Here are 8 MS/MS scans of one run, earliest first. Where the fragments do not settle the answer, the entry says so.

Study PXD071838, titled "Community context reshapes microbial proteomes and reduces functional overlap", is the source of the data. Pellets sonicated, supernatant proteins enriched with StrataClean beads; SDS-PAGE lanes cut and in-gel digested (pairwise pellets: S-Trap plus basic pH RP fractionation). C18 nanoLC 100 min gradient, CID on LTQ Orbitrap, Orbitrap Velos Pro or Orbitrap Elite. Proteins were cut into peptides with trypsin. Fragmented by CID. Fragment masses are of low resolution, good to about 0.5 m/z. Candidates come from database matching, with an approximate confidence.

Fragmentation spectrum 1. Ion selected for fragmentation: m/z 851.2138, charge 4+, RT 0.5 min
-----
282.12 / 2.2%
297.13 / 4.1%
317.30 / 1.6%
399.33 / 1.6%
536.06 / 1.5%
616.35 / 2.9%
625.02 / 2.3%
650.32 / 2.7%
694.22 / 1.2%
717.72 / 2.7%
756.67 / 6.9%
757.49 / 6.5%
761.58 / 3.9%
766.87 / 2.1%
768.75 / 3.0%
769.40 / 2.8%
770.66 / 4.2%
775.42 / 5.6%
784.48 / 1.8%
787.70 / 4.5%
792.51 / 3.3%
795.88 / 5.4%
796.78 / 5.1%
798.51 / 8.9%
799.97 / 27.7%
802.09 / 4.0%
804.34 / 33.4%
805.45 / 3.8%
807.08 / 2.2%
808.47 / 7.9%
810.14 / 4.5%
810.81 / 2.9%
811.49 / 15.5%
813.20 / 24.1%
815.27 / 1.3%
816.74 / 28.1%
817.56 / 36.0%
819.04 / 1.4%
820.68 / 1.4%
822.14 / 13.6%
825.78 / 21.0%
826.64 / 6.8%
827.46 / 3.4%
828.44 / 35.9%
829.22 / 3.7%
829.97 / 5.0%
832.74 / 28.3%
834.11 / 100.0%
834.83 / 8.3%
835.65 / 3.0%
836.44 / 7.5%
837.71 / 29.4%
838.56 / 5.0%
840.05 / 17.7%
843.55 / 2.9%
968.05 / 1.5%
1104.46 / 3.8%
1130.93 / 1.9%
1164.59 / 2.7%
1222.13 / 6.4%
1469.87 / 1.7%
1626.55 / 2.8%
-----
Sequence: no peptide assigned
Precursor neutral mass: 3400.826 Da

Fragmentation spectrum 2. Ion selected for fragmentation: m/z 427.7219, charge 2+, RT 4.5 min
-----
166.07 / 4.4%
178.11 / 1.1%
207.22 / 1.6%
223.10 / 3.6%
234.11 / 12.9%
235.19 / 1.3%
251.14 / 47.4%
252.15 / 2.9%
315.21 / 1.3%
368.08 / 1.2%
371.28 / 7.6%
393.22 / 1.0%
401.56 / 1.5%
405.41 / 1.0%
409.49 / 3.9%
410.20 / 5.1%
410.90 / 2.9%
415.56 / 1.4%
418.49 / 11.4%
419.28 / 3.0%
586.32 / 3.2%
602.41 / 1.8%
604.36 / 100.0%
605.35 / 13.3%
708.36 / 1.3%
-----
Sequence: IHPTGSDK
Est. probability: 0.80
Precursor neutral mass: 853.429 Da
Peaks accounted for: 223.10 is a(2) | 234.11 is b(2)-NH3 | 251.14 is b(2) | 371.28 is y(7)++ | 418.49 is prec-H2O++ | 586.32 is y(6)-H2O | 604.36 is y(6) | 605.35 is y(6) isotope | 708.36 is b(7)

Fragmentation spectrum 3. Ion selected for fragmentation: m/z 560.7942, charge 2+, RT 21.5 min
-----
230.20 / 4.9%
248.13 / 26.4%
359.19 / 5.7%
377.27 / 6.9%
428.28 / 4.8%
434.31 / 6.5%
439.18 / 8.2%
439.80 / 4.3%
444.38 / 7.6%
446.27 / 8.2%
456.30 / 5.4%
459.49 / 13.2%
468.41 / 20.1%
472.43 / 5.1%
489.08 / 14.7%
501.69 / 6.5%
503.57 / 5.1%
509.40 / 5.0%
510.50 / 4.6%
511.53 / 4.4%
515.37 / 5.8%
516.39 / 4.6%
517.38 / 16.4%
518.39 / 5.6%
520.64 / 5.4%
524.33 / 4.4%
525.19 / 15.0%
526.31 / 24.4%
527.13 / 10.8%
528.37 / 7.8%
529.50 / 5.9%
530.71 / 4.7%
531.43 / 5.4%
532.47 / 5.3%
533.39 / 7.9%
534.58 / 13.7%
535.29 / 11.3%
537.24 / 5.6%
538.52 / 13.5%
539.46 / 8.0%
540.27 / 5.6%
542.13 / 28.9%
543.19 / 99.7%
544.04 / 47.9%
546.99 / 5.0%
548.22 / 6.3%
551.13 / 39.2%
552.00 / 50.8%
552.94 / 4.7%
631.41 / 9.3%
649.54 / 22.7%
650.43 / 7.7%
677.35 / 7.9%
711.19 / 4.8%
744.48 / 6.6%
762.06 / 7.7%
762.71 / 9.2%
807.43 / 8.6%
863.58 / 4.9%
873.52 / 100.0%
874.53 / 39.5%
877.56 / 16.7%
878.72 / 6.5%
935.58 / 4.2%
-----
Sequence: SGVDLSKADTK
Est. probability: 0.85
Precursor neutral mass: 1119.574 Da
Peaks accounted for: 230.20 is y(2)-H2O | 248.13 is y(2) | 359.19 is b(4) | 434.31 is y(4) | 439.18 is y(8)++ | 472.43 is b(5) | 489.08 is y(9)++ | 517.38 is y(10)++ | 552.00 is prec-H2O++ | 631.41 is y(6)-H2O | 649.54 is y(6) | 650.43 is y(6) isotope | 744.48 is y(7)-H2O | 762.71 is y(7) | 873.52 is b(9) | 874.53 is b(9) isotope | 877.56 is y(8) | 878.72 is y(8) isotope

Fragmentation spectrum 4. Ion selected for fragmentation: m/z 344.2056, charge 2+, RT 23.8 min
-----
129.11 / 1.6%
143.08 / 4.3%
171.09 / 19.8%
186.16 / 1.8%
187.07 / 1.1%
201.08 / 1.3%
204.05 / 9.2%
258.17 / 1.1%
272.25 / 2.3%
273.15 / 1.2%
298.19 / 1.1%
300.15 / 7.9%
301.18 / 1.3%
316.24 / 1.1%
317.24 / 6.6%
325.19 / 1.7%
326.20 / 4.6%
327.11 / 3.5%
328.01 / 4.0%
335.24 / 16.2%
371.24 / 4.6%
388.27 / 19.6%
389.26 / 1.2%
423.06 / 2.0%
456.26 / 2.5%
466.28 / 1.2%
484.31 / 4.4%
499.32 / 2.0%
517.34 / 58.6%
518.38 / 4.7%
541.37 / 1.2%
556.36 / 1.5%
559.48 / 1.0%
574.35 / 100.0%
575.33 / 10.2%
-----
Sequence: LGEALGK
Est. probability: 0.98
Precursor neutral mass: 686.397 Da
Peaks accounted for: 143.08 is a(2) | 171.09 is b(2) | 204.05 is y(2) | 272.25 is a(3) | 300.15 is b(3) | 317.24 is y(3) | 335.24 is prec-H2O++ | 388.27 is y(4) | 389.26 is y(4) isotope | 456.26 is a(5) | 484.31 is b(5) | 499.32 is y(5)-H2O | 517.34 is y(5) | 518.38 is y(5) isotope | 574.35 is y(6) | 575.33 is y(6) isotope

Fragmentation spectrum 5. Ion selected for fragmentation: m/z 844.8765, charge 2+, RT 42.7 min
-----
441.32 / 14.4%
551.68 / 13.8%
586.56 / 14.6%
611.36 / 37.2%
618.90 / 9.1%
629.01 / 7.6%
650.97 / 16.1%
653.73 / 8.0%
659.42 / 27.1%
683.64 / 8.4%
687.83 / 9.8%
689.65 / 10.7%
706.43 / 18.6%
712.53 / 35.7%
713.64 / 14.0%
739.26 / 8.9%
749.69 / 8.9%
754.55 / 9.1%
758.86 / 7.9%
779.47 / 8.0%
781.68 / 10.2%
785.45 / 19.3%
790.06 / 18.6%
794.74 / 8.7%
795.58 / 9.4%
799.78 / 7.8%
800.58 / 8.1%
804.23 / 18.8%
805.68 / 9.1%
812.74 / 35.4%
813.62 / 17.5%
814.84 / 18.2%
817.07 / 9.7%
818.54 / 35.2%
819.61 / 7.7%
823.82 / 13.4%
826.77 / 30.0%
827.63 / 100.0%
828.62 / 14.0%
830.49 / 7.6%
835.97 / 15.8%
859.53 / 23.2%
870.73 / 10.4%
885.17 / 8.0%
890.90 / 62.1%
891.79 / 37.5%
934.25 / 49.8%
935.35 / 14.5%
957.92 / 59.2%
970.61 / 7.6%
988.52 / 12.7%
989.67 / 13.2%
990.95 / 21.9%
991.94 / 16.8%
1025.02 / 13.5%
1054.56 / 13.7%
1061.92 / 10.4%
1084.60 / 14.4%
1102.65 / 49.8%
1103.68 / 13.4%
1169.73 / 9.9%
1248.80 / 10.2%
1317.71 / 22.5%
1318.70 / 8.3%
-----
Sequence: ELESQNEM[Oxidation]TGLM[Oxidation]FK
Est. probability: 0.70
Precursor neutral mass: 1687.738 Da
Peaks accounted for: 441.32 is y(3) or b(4)-H2O | 611.36 is y(5) | 659.42 is y(11)++ | 712.53 is y(6) | 713.64 is y(6) isotope | 830.49 is b(7) | 835.97 is prec-H2O++ | 859.53 is y(7) | 970.61 is y(8)-H2O | 988.52 is y(8) | 1084.60 is y(9)-H2O | 1102.65 is y(9) | 1103.68 is y(9) isotope | 1248.80 is b(11) | 1317.71 is y(11) | 1318.70 is y(11) isotope

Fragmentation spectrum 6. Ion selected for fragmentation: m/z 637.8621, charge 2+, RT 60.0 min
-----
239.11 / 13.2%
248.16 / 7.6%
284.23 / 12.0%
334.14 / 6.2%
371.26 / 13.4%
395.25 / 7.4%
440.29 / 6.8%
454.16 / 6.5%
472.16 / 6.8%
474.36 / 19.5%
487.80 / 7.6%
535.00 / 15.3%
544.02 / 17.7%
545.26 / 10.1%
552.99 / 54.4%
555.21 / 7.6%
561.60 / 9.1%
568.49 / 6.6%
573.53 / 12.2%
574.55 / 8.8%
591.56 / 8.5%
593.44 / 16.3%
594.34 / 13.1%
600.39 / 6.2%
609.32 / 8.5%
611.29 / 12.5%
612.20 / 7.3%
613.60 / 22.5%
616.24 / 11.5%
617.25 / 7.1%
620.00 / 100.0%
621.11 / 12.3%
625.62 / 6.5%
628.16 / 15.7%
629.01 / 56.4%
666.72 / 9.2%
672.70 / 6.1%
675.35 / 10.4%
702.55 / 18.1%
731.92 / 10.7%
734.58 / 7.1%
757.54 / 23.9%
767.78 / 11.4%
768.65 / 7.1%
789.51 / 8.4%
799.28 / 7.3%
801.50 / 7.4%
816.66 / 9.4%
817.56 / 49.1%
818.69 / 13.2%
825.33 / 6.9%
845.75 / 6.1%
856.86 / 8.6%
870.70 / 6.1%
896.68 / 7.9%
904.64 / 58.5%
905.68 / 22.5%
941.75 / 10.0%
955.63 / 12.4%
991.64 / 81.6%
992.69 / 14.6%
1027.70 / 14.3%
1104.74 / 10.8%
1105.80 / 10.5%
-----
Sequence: no reliable match
Precursor neutral mass: 1273.710 Da

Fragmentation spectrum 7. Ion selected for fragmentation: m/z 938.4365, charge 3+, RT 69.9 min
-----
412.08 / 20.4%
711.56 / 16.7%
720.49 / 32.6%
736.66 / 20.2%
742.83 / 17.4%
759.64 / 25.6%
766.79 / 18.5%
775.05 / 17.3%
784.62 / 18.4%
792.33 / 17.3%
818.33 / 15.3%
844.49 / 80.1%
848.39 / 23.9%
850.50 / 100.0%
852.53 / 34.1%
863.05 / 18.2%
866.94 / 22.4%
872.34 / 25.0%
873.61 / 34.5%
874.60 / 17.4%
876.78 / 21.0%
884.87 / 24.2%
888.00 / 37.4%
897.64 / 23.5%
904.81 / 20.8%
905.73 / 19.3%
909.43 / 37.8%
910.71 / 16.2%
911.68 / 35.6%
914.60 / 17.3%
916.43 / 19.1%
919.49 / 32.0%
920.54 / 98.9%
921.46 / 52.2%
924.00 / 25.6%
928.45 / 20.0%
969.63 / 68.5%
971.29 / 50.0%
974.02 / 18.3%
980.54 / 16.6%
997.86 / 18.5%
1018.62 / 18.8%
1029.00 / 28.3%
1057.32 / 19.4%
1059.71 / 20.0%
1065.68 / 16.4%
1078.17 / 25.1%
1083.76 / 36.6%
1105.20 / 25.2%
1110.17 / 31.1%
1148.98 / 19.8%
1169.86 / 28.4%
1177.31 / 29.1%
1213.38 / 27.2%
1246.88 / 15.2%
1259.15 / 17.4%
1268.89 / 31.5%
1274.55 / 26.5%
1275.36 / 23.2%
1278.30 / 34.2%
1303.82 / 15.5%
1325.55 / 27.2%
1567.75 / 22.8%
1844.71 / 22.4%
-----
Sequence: EAEEM[Oxidation]FTQQLTDAGYNPIVQAADQK
Est. probability: 0.90
Precursor neutral mass: 2812.288 Da
Peaks accounted for: 711.56 is b(12)-H2O++ | 720.49 is b(12)++ | 736.66 is y(14)-H2O++ | 759.64 is y(7) | 784.62 is b(14)++ | 852.53 is y(16)++ | 872.34 is y(8) | 916.43 is y(17)++ | 969.63 is y(9) | 971.29 is b(17)++ | 980.54 is y(18)++ | 1065.68 is y(10)-H2O | 1083.76 is y(10) | 1177.31 is b(21)++ | 1246.88 is y(11) | 1303.82 is y(12) | 1567.75 is b(14) | 1844.71 is b(16)

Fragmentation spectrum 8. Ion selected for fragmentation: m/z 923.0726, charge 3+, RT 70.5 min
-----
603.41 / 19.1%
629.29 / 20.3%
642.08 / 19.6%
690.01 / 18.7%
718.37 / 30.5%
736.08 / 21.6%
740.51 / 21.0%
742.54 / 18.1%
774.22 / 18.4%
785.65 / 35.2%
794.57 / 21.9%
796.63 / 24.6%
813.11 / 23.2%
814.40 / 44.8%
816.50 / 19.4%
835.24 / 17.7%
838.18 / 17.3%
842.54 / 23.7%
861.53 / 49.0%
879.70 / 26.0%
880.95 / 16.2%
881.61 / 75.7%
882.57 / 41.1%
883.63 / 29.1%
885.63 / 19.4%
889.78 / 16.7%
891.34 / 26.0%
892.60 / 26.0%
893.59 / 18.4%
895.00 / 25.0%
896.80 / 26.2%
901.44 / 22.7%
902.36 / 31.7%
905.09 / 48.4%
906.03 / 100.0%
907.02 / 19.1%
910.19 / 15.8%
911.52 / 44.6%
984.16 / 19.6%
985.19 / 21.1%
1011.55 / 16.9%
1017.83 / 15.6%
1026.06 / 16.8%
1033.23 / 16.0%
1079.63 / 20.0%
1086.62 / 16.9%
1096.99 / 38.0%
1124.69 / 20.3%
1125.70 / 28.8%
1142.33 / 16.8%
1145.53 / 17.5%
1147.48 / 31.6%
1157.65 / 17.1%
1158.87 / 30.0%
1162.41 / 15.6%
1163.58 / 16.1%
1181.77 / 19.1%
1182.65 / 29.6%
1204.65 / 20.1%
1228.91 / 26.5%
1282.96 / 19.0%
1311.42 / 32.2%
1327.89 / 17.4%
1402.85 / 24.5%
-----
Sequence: ADSGLNDGADNNLDLTGGWYDAGDNVK
Est. probability: 0.80
Precursor neutral mass: 2766.196 Da
Peaks accounted for: 603.41 is y(6) | 629.29 is b(13)++ | 718.37 is y(7) | 881.61 is y(8) | 882.57 is y(8) isotope | 984.16 is y(18)++ | 1124.69 is y(10) | 1147.48 is b(23)++ | 1162.41 is y(22)++ | 1204.65 is b(24)++ | 1311.42 is b(26)++